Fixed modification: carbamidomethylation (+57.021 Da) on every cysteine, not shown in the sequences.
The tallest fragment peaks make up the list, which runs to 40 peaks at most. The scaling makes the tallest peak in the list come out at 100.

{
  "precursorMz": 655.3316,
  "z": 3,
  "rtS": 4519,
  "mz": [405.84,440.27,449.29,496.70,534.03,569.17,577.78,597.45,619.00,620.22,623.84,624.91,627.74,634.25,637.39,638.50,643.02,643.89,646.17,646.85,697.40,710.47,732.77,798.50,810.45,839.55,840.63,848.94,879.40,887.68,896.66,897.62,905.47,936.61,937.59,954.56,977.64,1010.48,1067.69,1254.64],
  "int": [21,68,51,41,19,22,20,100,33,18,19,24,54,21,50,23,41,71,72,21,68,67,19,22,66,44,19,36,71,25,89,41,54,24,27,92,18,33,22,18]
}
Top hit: HSTNEQLSLDEINNTIK[Label:13C(6)15N(2)]
Confidence: near certain
Formula: C75[13C]6H134N22[15N]2O32 | Theoretical neutral mass: 1962.9738 Da | Precursor error: -0.4 ppm | Share of listed intensity explained: 64% | Backbone bonds with an ion: 11 of 16 | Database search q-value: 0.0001 | Taxon: Staphylococcus aureus | Measured neutral mass: 1962.973 Da | Residues whose order the peaks leave open: H1-N4, E5-Q6
Ions assigned: y5 597.45, y8 954.56, b16-H2O++ 896.66, b4 440.27, b6 697.40, y6 710.47, b7 810.45, b16++ 905.47, b11++ 627.74, b8++ 449.29, y7 839.55, b15++ 848.94, b9 1010.48, b11-H2O++ 619.00, y8-NH3 937.59, b14++ 798.50, y9 1067.69, b5 or y10-H2O++ 569.17, b7++ 405.84, y11++ 634.25, y10++ 577.78, y7 iso1 840.63, b11 1254.64

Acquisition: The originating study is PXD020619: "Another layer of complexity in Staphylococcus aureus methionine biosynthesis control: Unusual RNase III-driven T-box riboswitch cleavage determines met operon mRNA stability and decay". Origin (species): Staphylococcus aureus subsp. aureus str. Newman. Proteins were proteolysed with trypsin. Peptides were fragmented with CID. The fragment scans are low resolution (about ±0.5 m/z).